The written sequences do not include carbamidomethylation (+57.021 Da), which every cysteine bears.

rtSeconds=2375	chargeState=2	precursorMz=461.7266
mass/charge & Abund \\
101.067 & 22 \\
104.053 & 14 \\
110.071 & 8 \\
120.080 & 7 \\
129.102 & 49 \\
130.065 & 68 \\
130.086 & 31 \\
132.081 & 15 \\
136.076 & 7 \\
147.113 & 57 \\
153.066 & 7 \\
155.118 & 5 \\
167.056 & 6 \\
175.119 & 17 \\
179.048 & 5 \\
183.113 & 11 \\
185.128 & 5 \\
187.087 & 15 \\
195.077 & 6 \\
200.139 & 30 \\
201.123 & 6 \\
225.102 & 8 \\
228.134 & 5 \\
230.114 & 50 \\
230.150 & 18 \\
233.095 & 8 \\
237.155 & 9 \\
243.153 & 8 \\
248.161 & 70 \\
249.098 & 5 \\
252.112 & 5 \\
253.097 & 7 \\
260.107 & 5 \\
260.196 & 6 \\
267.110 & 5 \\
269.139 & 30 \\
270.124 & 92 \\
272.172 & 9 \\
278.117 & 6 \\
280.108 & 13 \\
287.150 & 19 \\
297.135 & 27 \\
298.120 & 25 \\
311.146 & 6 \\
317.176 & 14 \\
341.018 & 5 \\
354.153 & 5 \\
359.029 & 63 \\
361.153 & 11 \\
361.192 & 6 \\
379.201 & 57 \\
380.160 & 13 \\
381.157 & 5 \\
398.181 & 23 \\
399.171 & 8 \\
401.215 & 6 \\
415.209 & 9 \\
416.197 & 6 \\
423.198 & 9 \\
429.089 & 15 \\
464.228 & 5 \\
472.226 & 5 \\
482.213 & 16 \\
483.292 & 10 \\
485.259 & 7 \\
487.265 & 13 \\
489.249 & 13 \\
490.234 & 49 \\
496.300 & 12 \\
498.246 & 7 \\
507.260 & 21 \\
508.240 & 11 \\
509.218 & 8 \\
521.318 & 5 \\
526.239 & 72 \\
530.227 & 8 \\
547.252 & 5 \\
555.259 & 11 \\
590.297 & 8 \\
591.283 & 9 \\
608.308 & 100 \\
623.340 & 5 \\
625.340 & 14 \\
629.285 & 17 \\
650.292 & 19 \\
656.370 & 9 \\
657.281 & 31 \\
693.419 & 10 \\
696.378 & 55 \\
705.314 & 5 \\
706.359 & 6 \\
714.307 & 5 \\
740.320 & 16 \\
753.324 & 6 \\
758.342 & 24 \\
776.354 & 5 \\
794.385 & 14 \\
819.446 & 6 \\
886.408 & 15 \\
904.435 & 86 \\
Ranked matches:
* QWTQMTK | 99%
Monoisotopic mass: 921.4378 Da
Mass error: +0.9 ppm
Explained intensity: 41%
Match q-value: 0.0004
Protein: Carboxylic ester hydrolase (g.39966, A0A1B6F8S3)
Neutral mass: 921.439 Da
Termini: one end was not made by the enzyme
Order not fixed by the main ion series: none
Peaks accounted for: y5 608.308, b4-H2O 526.239, y2 248.161, y3 379.201, y1 147.113, y4-NH3 490.234, y1-H2O 129.102, y1-NH3 130.086, b5-H2O 657.281, b2-H2O 297.135, b2-NH3 298.120, b3-H2O 398.181, y4 507.260, a2 287.150, y2-H2O 230.150, imm. M 104.053, y6 794.385, y4-H2O 489.249, int TQM 361.153, y5-NH3 591.283, y5-H2O 590.297, b3-NH3 399.171, b3 416.197, y3-H2O 361.192

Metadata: Experimental condition: organism: Cuerna striata; material: spermatostyles (pooled from several males); extract: SDS-PAGE gel slice, in-gel tryptic digest; fraction: gel slice 3. The peptides result from digestion with trypsin. The spectra were recorded on Orbitrap Fusion Lumos.